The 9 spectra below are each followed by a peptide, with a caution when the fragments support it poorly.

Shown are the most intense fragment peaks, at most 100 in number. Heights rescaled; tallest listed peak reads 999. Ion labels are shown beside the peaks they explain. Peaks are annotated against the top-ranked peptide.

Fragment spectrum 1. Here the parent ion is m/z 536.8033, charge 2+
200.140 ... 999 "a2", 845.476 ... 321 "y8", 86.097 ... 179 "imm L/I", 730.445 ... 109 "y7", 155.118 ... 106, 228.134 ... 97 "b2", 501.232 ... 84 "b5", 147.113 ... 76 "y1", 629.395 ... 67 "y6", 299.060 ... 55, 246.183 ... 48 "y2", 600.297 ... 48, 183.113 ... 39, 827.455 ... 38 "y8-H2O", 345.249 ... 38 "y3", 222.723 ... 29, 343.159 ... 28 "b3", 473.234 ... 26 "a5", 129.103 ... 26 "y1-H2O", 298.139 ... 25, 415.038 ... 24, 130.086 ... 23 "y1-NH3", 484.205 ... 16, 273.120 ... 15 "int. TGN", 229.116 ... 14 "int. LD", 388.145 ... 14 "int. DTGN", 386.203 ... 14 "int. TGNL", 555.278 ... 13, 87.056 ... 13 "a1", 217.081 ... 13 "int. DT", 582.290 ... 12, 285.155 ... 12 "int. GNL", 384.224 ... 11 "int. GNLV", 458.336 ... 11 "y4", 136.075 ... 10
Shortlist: {"[Carbamidomethyl]-GLDTGNLVVK": "medium"}
Neutral mass: 1071.592 Da

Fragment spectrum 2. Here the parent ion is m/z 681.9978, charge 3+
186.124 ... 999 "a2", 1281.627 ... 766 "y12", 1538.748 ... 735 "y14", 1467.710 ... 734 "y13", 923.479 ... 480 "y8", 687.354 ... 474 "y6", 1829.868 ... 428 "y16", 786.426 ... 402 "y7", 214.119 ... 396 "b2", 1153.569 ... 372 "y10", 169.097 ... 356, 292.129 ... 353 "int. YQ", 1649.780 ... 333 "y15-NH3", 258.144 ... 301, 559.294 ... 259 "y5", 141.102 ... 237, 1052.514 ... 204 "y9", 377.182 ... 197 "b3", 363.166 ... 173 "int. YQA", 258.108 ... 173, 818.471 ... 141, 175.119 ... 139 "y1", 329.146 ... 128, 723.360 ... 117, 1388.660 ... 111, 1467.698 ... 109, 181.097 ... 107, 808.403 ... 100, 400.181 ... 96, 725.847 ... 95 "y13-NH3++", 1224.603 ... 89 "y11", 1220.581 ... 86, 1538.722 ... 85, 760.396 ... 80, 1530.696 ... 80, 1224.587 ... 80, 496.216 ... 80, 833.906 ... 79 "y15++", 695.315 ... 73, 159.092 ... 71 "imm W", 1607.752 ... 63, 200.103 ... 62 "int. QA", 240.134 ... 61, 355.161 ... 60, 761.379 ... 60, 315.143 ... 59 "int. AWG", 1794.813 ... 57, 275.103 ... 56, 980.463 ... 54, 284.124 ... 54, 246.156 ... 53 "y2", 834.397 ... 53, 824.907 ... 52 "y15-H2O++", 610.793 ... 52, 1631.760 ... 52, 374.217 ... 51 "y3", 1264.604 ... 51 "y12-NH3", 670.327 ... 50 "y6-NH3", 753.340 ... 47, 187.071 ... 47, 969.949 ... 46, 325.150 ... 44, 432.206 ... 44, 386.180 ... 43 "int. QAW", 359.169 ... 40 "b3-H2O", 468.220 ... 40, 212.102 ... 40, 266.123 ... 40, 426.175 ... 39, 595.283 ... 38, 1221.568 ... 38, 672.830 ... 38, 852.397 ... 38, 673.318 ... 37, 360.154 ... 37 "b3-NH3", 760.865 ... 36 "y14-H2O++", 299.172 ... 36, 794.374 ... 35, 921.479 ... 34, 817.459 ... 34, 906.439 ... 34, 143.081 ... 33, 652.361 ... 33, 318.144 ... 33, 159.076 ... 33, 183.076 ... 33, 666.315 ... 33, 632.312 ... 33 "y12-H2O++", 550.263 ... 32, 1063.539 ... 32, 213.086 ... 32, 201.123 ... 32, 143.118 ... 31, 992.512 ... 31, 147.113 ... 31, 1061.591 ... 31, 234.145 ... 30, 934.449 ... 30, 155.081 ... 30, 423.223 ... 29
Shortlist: {"NVYQAWGATEHVQGQQAR with an M+1 precursor": "high"}
Modifications: none
Theoretical neutral mass: 2041.9718 Da
Protein match: DUF1740-domain-containing protein (BJF96_g4529, A0AA45ALW1)
Neutral mass: 2042.972 Da (M+1 peak)

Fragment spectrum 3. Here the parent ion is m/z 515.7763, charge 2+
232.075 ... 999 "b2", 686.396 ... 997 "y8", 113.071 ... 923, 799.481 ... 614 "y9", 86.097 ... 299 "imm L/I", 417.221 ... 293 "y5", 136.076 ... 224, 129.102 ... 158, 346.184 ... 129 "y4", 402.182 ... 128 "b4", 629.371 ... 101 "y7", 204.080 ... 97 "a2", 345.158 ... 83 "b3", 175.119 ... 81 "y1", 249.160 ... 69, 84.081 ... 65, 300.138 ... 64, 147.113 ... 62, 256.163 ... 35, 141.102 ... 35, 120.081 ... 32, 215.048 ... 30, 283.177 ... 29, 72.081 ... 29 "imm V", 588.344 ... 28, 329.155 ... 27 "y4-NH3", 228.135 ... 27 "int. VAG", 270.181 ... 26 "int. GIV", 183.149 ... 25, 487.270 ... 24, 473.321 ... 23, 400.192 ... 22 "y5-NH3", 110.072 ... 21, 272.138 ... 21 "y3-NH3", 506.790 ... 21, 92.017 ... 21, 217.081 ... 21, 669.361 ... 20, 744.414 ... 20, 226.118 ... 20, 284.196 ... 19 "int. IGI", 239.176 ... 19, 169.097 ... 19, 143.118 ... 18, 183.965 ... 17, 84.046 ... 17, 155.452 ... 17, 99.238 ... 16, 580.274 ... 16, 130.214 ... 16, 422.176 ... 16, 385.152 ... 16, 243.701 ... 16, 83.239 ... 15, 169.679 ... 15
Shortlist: {"[Carbamyl]-GMIGIVAGGGR": "medium"}
Neutral mass: 1029.538 Da

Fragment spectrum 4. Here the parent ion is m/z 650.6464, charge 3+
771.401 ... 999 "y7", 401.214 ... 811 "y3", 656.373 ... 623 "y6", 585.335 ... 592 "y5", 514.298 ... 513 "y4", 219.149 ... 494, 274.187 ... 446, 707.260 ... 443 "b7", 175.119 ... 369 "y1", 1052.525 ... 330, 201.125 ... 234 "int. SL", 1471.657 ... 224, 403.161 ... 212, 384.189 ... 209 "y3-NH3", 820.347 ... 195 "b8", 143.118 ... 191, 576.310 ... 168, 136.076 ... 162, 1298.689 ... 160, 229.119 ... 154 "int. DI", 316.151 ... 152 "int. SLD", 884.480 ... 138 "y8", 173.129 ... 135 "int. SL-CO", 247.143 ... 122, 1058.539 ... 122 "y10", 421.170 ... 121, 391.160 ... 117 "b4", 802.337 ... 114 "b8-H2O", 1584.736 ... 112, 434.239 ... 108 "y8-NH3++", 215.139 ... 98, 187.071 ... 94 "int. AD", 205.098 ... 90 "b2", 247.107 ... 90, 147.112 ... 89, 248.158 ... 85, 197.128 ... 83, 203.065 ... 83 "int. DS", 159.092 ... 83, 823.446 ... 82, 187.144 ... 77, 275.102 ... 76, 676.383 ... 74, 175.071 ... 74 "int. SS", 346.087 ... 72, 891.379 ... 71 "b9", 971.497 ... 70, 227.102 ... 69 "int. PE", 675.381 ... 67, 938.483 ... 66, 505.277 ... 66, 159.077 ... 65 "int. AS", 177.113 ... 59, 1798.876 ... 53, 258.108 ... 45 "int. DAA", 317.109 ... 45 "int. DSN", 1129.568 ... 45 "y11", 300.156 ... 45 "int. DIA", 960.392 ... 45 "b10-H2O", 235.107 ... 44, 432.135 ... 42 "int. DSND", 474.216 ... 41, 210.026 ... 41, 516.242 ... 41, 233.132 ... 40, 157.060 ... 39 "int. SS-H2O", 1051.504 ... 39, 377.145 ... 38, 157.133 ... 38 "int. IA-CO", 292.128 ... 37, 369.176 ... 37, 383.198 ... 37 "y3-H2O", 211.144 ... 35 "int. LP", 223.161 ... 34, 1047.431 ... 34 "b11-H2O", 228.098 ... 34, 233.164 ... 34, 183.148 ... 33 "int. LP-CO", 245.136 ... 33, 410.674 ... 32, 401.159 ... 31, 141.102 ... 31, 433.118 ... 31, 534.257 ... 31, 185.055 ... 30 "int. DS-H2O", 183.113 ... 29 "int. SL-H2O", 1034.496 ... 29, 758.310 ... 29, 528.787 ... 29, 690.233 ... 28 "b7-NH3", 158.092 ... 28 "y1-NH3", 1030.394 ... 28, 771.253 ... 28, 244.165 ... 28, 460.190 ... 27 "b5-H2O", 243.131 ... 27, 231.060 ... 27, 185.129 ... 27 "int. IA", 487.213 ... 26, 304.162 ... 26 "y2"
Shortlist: {"FGADSNDIASSLDAALPER with an M+1 precursor": "high"}
Modifications: none
Theoretical neutral mass: 1947.9174 Da
Neutral mass: 1948.917 Da (M+1 peak)

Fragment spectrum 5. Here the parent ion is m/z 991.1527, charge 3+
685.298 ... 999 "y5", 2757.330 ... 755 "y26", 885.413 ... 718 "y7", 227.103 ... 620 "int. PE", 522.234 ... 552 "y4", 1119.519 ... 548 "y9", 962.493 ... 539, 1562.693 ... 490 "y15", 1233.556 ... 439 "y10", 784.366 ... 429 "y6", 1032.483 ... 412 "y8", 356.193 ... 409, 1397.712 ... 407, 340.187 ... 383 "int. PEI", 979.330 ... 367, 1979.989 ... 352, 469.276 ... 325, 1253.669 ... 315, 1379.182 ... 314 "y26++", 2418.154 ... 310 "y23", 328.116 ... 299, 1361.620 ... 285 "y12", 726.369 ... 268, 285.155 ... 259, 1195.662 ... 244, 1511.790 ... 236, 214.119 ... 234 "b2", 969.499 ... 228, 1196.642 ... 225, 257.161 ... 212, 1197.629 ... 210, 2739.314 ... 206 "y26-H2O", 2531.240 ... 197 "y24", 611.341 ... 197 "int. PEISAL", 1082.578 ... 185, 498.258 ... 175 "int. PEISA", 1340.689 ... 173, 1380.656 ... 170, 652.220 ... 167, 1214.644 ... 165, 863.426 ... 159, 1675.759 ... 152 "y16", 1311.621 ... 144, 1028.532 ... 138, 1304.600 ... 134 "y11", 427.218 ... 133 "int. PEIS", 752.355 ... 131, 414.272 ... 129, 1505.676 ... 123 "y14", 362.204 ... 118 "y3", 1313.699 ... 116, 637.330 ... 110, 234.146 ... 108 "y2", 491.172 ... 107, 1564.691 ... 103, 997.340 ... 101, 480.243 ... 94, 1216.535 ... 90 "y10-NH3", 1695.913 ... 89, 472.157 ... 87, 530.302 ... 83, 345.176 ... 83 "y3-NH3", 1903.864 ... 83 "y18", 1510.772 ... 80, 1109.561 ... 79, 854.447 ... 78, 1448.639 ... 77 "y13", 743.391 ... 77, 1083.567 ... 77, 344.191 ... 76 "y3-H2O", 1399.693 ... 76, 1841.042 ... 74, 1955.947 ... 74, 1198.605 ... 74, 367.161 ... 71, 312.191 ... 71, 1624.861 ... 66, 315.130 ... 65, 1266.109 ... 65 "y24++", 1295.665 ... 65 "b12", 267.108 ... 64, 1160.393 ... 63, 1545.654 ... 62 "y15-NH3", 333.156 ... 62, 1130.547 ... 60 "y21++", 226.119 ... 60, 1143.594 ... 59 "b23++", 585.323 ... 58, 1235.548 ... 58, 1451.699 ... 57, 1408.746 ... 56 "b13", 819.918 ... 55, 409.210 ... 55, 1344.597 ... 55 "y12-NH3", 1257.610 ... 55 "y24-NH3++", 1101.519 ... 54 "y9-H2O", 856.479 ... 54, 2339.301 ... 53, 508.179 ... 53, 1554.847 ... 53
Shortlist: {"NVPEISALDKDLLGGSGANSFTVYC[Carbamidomethyl]QSK with an M+1 precursor": "high"}
Modifications: carbamidomethylation on C25
Theoretical neutral mass: 2969.4441 Da
Protein match: Short-chain dehydrogenase/reductase SDR (BJF96_g3121, A0A2J8CRI3)
Neutral mass: 2970.436 Da (M+1 peak)

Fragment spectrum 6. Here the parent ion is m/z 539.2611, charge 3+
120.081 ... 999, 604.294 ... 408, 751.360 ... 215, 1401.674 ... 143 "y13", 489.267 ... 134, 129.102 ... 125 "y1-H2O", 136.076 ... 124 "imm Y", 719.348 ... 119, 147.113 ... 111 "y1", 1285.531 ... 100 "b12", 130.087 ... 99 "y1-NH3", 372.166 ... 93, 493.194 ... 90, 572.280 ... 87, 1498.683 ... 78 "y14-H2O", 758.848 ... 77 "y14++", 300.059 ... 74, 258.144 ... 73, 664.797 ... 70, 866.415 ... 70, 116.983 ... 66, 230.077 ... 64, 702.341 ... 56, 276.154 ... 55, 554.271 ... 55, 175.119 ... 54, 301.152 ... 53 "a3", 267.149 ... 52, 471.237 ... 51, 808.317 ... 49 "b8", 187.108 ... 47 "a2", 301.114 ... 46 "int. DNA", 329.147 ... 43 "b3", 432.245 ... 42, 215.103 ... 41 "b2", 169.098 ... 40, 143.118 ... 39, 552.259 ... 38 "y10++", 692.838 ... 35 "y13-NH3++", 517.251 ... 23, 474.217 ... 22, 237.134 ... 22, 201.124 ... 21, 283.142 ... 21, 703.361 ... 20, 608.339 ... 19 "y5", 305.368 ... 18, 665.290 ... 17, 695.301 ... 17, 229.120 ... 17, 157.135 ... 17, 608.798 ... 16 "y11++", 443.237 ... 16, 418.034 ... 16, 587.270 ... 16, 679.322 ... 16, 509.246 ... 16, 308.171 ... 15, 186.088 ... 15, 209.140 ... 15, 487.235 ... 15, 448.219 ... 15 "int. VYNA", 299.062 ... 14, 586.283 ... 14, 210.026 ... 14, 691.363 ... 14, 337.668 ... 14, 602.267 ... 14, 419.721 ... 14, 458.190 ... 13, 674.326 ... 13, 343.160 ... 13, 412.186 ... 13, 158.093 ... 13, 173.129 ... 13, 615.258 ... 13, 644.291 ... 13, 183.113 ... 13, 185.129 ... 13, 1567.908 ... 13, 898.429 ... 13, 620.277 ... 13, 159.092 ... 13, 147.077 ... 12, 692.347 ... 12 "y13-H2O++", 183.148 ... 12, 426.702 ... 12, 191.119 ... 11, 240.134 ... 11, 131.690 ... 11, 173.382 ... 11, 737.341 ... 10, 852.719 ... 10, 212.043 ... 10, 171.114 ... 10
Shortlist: {"VDNAIAADTVYNAIK, carrying a potassium ion in place of a proton (+37.956 Da) at an undetermined site": "fairly high"}
Protein match: NADP-dependent oxidoreductase domain-containing protein (BJF96_g1088, A0A2J8CTC6)
Neutral mass: 1614.761 Da

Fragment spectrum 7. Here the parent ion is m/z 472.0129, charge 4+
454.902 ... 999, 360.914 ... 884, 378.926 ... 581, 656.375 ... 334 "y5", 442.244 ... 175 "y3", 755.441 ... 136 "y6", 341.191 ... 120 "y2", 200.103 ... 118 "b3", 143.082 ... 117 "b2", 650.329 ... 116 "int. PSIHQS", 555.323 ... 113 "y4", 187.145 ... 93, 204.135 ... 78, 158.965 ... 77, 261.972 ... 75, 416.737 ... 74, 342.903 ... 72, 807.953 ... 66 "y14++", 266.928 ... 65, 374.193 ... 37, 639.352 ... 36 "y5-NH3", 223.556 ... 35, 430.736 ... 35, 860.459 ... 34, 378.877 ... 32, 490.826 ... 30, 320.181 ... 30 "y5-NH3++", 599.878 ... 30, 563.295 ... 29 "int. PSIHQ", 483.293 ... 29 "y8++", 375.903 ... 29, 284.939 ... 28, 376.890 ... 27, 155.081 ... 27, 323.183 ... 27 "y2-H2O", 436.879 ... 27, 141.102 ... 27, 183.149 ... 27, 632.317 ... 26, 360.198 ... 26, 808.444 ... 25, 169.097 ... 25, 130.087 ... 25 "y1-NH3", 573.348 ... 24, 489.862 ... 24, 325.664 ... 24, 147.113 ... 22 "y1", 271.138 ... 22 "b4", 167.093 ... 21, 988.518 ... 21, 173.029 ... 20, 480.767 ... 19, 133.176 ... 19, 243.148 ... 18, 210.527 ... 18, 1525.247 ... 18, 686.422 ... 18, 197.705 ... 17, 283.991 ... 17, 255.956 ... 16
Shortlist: {"AAGAPSIHQSPLVTITH[Carbamidomethyl]K": "medium"}
Neutral mass: 1884.022 Da

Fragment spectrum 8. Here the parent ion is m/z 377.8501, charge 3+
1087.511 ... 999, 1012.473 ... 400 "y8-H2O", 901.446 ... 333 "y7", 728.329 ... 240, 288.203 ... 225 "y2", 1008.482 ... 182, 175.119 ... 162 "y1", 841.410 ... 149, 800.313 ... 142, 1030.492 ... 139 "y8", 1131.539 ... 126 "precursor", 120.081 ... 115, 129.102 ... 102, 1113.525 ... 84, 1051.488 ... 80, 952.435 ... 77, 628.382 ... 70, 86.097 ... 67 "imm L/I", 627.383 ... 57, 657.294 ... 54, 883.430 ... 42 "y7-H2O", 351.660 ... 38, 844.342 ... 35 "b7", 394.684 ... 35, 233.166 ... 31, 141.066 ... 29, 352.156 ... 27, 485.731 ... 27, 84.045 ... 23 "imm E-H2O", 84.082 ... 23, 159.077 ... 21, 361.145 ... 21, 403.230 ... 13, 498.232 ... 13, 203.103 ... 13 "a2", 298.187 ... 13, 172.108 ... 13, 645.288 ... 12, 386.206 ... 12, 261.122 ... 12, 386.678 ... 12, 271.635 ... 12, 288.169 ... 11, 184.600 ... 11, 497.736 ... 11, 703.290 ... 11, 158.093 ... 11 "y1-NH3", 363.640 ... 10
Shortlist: {"TEELLGYLR with a calcium ion in place of two protons (+37.947 Da) (unlocalised)": "low"}
Neutral mass: 1130.528 Da

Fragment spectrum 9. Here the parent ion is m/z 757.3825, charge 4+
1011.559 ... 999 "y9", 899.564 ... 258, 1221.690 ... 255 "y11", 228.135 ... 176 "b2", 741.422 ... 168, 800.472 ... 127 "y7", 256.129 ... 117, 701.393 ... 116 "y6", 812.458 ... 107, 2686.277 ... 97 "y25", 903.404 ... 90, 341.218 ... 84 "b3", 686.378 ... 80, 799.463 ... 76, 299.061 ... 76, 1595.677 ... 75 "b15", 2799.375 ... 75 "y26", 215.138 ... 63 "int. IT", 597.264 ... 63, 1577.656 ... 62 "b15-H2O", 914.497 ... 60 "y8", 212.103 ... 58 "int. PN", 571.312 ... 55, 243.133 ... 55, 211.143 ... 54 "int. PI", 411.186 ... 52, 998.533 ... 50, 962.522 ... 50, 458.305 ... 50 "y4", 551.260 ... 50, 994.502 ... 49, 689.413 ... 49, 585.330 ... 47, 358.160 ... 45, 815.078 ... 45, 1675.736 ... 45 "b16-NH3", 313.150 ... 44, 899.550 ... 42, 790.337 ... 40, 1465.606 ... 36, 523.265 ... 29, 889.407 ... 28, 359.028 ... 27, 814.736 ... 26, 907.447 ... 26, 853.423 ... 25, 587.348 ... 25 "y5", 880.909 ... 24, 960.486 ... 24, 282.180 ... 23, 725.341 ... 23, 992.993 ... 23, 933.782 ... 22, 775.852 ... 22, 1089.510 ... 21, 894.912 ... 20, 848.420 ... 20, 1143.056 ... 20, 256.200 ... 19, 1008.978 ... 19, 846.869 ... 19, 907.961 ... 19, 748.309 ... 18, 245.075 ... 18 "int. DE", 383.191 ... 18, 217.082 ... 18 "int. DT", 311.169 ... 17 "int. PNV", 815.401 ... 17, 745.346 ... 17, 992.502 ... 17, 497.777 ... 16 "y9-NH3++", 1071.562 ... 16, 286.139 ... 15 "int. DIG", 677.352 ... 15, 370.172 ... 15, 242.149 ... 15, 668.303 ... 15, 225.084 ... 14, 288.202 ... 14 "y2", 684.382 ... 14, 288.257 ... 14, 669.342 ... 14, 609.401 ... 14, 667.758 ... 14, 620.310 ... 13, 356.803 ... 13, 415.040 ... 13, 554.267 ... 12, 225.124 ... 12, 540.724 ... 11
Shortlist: {"NLIEDIGDEGITADTPIPIPNVNEAVLR with a potassium ion in place of a proton (+37.956 Da); the site is not settled": "low"}
Neutral mass: 3025.501 Da

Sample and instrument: The biological source of the sample is Verticillium dahliae JR2. Digestion protease: trypsin. The instrument in this experiment was Q Exactive HF. Charge deconvolution was applied to those fragments whose charge was readable.